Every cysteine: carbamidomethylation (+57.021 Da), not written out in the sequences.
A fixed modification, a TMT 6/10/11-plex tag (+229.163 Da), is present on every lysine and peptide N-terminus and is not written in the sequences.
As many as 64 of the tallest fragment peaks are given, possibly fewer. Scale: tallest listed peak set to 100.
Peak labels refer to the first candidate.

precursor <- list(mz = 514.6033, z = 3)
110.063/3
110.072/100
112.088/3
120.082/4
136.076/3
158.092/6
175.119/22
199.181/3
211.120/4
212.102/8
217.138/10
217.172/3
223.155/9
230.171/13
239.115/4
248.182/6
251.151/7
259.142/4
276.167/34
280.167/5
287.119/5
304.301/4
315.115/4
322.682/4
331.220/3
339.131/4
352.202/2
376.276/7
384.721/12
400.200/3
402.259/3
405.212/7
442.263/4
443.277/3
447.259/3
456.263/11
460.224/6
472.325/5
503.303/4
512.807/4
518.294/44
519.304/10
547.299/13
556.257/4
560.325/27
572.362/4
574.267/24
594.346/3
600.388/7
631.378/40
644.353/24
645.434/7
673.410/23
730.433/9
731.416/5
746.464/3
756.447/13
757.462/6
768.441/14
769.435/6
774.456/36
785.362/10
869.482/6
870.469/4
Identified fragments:
112.088  imm R-NH3
120.082  imm F
158.092  y1-NH3
175.119  y1
230.171  tag ion
322.682  y5 2+
460.224  b2
547.299  y4
556.257  b3-H2O
574.267  b3
644.353  y5
785.362  b5
Best hit: DDNPNLPPFQR
Conf.: 0.99
Modified residues: only the fixed ones
Elemental formula: C65[13C]4H105N18[15N]O21
Calculated mass: 1540.7837 Da
Share of listed intensity explained: 19%
Bonds covered: 6 of 10
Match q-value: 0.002
Source protein: Albumin (Alb, P02770)
Observed mass: 1540.788 Da
Residues whose order the peaks leave open: D1-D2, P4-N5, P8-Q10

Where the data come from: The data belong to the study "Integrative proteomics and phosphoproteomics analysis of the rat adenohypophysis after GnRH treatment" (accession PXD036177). Sample organism: Rattus norvegicus. Conditions of this sample: material: adenohypophysis; multiplexed conditions: negative control and GnRH (gonadorelin) treated. Enzyme: trypsin. The instrument was Q Exactive HF, and the fragmentation method was HCD.